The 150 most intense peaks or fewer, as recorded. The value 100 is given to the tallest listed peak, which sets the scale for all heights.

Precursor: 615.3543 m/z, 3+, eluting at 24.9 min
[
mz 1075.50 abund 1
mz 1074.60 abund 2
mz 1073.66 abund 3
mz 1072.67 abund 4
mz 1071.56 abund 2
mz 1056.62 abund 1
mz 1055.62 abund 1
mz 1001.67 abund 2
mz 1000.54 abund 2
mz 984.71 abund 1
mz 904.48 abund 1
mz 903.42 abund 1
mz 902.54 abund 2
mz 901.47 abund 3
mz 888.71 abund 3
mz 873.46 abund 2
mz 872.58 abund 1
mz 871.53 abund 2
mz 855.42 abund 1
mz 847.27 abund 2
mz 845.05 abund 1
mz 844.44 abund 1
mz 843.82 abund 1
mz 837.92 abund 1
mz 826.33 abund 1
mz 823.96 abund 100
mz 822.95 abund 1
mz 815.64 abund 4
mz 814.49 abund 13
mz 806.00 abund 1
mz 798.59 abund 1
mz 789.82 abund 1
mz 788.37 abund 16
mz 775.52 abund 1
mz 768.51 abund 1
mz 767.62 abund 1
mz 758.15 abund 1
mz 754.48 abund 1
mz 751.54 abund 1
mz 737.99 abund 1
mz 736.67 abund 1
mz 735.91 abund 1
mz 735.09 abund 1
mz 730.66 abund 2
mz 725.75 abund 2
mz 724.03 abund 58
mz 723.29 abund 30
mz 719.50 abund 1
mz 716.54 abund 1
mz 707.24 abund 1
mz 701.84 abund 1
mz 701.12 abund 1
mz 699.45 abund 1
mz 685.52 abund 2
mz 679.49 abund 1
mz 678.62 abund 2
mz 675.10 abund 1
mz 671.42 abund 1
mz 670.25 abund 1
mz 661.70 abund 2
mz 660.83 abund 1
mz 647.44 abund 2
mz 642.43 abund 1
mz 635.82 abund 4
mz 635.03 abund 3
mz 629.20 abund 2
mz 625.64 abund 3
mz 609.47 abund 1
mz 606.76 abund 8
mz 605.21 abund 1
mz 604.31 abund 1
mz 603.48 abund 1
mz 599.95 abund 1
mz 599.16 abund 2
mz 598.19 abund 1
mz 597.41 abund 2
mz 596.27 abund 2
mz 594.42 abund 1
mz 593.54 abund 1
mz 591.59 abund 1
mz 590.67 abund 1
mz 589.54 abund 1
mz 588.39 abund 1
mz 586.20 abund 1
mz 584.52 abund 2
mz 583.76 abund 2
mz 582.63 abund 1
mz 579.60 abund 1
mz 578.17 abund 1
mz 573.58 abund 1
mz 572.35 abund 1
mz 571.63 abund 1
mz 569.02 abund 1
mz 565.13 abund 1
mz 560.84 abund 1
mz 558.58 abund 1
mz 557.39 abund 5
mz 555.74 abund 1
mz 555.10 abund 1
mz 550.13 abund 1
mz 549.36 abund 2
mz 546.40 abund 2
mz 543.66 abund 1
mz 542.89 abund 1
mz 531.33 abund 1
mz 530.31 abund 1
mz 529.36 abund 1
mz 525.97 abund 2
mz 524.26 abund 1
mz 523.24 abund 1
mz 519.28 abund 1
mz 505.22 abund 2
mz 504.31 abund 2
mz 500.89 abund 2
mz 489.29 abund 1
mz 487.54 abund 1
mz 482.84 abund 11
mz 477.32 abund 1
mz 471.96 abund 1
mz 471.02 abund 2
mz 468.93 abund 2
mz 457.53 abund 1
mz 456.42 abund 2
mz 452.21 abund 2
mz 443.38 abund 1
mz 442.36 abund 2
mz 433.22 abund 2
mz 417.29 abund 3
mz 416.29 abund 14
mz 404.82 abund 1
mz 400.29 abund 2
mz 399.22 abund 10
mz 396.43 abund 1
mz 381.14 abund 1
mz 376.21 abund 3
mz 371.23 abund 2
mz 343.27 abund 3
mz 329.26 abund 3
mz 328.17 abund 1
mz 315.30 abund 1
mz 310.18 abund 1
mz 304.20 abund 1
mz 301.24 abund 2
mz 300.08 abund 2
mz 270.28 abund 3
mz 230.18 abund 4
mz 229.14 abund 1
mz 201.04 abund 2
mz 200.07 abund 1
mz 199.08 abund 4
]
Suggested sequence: VVAEPVELAQEFRK(tmt)
Reliability: secure, 99%
Mass error: +0.2 ppm; Intensity explained: 41%; Backbone bonds with an ion: 4 of 13; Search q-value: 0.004; Source protein: NADH dehydrogenase [ubiquinone] iron-sulfur protein 3, mitochondrial (NDUFS3, O75489); Position in protein: 219-232; Species: Homo sapiens
Fragment annotation:
376.21,y1
723.29,y10(2+)
482.84,y10(3+)
788.37,y11(2+)
823.96,y12(2+)
199.08,b2
399.22,b4
814.49,y12-H2O(2+)
371.23,a4
400.29,b4+i

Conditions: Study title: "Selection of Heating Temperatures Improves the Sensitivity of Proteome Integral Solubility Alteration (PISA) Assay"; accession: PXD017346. This sample is of Homo sapiens origin. Experimental condition: material: cell line lysate. The digest was prepared with trypsin. Fragmentation: CID; instrument: Orbitrap Fusion. Expect fragment mass errors of up to 0.5 m/z.